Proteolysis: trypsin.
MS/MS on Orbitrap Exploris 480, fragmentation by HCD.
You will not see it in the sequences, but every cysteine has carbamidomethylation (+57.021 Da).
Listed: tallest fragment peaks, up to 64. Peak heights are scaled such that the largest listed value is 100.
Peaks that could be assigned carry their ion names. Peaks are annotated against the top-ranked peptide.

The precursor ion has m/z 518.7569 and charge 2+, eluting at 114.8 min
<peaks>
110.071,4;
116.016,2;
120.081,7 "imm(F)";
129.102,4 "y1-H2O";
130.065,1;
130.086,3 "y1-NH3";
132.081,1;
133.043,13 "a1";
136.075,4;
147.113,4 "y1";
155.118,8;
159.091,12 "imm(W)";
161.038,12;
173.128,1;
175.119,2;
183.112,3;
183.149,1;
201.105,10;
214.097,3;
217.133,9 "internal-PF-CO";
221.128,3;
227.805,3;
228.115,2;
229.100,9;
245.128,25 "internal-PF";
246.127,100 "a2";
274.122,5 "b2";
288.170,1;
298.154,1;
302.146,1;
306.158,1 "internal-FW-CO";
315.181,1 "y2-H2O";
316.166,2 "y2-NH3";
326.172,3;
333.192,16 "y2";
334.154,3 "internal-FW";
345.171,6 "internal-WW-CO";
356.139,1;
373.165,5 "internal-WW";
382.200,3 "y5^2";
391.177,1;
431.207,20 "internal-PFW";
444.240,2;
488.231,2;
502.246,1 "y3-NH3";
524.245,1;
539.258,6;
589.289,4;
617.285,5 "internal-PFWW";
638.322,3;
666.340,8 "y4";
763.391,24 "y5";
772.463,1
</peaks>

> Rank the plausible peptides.
CIPFWWK
Probability: 90%

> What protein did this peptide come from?
Low-density lipoprotein receptor-related protein 1B (Lrp1b, Q9JI18), residues 3329 to 3335 (not unique: other genes encoding it, 1).

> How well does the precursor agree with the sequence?
Theory gives m/z 518.7573; the error is then -0.8 ppm.

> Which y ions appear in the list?
y1, y2, y4 and y5.

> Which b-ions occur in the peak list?
b2.